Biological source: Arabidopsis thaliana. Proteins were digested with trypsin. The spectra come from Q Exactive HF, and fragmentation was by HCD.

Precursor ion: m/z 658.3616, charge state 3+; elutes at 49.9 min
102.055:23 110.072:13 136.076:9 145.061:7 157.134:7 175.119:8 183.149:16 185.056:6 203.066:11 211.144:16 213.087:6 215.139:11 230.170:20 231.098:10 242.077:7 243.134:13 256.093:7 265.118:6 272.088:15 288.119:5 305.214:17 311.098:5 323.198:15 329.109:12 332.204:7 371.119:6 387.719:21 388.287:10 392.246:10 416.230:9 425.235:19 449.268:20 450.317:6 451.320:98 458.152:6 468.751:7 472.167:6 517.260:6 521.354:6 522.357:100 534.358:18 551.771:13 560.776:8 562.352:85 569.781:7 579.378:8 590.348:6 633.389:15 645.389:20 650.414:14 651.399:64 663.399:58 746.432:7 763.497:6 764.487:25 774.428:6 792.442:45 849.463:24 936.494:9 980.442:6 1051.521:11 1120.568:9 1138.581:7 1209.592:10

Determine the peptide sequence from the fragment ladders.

The precursor at m/z 658.3616 with charge 3+ has a neutral mass of 1972.063 Da.

Starting from water plus a proton (19.018), the y series reads from the C-terminus:
y1 451.320: +432.302 = K(+304.21)
y2 522.357: +71.037 = A
y3 651.399: +129.042 = E
y4 764.487: +113.088 = L/I
MH+ minus the last y ion: 1208.58 = residues not identified by this step

b series, N-terminal end first, starting from the mass of a proton (1.007):
b1 392.246: +391.239 = S with the terminal +304.21
b2 449.268: +57.022 = G
b3 562.352: +113.084 = L/I
b4 663.399: +101.047 = T
b5 792.442: +129.043 = E
b6 849.463: +57.021 = G
b7 936.494: +87.031 = S
b8 1051.521: +115.027 = D
b10 1209.592: +158.071 = possibly A + S, or G + T (order not shown)

Sequence with mass gaps: [+304.2071]-SGLTEGSD(158.071 Da)LEAK[+304.2071]. I and L are not distinguished.

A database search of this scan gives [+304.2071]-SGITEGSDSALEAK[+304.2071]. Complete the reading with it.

The gap of 158.071 is SA, calculated 158.069.
The whole peptide comes to 1972.061 Da, against 1972.063 measured.

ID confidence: 99%
Peaks accounted for: {"immonium E": 102.055, "internal-GS": 145.061, "internal-SD-H2O": 185.056, "internal-SD": 203.066, "internal-TE-H2O": 213.087, "internal-IT": 215.139, "internal-TE": 231.098, "internal-LE": 243.134, "internal-TEG": 288.119, "whole tag": 305.214, "b1": 392.246, "b2": 449.268, "y1": 451.320, "y2": 522.357, "a3": 534.358, "b3": 562.352, "y3-H2O": 633.389, "b4-H2O": 645.389, "y3": 651.399, "b4": 663.399, "y4": 764.487, "b5-H2O": 774.428, "b5": 792.442, "b6": 849.463, "b7": 936.494, "b8": 1051.521, "b10": 1209.592}